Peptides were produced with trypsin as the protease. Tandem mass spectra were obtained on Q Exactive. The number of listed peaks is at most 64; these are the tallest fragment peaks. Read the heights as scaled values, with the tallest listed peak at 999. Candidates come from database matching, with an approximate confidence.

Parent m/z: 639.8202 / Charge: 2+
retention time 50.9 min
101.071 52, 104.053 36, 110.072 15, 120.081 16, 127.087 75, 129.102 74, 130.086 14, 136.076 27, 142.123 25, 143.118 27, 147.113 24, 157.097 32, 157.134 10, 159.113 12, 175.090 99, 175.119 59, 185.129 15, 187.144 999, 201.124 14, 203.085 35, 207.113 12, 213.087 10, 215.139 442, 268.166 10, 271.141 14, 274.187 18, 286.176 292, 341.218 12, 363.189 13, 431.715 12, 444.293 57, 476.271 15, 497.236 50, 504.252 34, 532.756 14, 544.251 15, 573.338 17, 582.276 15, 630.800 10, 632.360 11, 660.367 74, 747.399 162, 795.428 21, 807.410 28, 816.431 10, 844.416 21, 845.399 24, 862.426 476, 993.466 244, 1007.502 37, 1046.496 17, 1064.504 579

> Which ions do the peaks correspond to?
175.12 y(1), 274.19 y(2), 444.29 y(4), 573.34 y(5), 660.37 y(6), 747.40 y(7), 862.43 y(8), 431.72 y(8)++, 993.47 y(9), 497.24 y(9)++, 1064.50 y(10), 532.76 y(10)++, 215.14 b(2), 286.18 b(3), 844.42 y(8)-H2O, 845.40 y(8)-NH3, 1046.50 y(10)-H2O, 268.17 b(3)-H2O, 187.14 a(2), 157.13 internal IA-CO, 175.09 internal AM-CO, 185.13 internal IA, 203.09 internal AM, 104.05 immonium M

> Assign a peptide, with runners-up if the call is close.
TIAMDSSEGLVR - 0.99

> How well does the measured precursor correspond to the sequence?
We calculate m/z 639.8216, so the error is -2.1 ppm.

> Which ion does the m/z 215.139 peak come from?
The ion b(2) gives the peak at m/z 215.139; it corresponds to the first 2 residues (TI), charge 1+.

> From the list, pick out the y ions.
y1, y2, y4, y5, y6, y7, y8, y9 and y10.

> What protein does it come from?
ATP synthase subunit beta (atpD, A0A3G8M5E6, Methylocystis rosea), residues 57 to 68.